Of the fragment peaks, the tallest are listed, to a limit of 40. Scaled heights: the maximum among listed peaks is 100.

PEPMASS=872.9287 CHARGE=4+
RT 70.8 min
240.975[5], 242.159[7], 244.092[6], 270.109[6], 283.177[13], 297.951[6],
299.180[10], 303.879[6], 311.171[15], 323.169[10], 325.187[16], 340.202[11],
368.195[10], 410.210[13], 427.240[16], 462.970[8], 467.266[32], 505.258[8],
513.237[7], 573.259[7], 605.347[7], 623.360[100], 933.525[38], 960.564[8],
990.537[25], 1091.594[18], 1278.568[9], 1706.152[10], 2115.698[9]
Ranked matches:
#1 SVGDGETVEFDVVEGEK(+8.01)GAEAANVTGPGGVPVQGSK(+8.01), probability 0.60
#2 something unlisted, probability 0.40
Observed mass: 3487.686 Da
Peak labels:
  242.159 y2
  299.180 y3
  311.171 internal PGGV
  325.187 internal PVQ
  410.210 y4-17
  427.240 y4
  467.266 y10(2+)
  605.347 y6-18
  623.360 y6
  933.525 y10
  990.537 y11
  1091.594 y12

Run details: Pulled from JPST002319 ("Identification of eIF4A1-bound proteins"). The specimen is from Homo sapiens. The sample: strain: HEK293; material: cells; extract: streptavidin pulldown; silac mix: light naive cells vs heavy SBP-tagged eIF4A1-expressing cells. Proteolysis was carried out with trypsin. Recorded on Q Exactive.